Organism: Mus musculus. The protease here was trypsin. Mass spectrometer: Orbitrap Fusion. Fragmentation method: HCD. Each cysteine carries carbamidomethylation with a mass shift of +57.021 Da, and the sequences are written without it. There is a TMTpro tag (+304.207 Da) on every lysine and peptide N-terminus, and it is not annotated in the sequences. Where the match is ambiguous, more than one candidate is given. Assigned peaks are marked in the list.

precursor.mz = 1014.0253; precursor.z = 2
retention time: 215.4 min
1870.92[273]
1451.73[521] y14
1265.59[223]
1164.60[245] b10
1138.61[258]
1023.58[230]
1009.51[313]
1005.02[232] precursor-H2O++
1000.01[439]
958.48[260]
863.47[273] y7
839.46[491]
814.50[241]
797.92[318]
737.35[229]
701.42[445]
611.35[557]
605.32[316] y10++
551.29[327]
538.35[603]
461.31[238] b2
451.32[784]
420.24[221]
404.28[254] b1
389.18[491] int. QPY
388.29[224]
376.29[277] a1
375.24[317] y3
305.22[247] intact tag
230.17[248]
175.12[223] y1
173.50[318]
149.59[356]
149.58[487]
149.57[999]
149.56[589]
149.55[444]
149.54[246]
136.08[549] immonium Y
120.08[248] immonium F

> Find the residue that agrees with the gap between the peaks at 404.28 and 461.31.
The match is glycine (G): gap 57.03, residue mass 57.02.

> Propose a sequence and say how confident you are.
VGDGAGGAFQPYLDSLR (high, 99%)